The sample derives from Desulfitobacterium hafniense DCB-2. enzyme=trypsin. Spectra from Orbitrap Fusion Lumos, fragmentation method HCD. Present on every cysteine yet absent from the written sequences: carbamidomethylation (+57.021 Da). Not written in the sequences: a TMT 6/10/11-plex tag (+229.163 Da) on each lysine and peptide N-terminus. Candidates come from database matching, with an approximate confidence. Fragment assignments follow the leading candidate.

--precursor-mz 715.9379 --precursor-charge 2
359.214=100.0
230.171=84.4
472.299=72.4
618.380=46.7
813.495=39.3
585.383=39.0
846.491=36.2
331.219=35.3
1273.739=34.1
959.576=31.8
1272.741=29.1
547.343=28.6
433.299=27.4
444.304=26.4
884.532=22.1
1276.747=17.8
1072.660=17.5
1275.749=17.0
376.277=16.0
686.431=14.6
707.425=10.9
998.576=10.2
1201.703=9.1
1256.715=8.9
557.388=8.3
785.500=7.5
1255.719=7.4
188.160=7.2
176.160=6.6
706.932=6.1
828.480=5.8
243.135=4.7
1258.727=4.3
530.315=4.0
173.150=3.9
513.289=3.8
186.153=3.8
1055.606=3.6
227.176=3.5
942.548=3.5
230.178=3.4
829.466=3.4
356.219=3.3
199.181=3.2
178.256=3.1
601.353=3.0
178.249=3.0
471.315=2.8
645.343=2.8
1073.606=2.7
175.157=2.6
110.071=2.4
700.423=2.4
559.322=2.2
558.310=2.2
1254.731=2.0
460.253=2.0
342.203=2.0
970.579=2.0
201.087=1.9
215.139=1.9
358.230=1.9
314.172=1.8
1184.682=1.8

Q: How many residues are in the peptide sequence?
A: Residue count: 9.

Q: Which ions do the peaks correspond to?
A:
- b(1), 359.214
- intact tag, 230.171
- b(2), 472.299
- y(4), 618.380
- b(5), 813.495
- b(3), 585.383
- y(6), 846.491
- a(1), 331.219
- y(7), 959.576
- y(3), 547.343
- y(2), 433.299
- a(2), 444.304
- b(6), 884.532
- y(8), 1072.660
- y(1), 376.277
- p-NH3^2, 707.425
- b(7), 998.576
- a(3), 557.388
- a(5), 785.500
- p-H2O^2, 706.932
- y(6)-H2O, 828.480
- int IE, 243.135
- y(3)-NH3, 530.315
- b(8), 1055.606
- int II, 227.176
- y(7)-NH3, 942.548
- y(6)-NH3, 829.466
- int IIE, 356.219
- int II-CO, 199.181
- y(4)-NH3, 601.353
- y(5)-NH3, 700.423
- int IEV, 342.203
- a(7), 970.579
- int IE-CO, 215.139

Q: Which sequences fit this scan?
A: EIIEVANGK
ID confidence: very high, 99%

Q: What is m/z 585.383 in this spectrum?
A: The peak at m/z 585.383 is the ion b(3), which here means the first 3 residues (EII), charge 1+.

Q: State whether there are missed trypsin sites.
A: None present.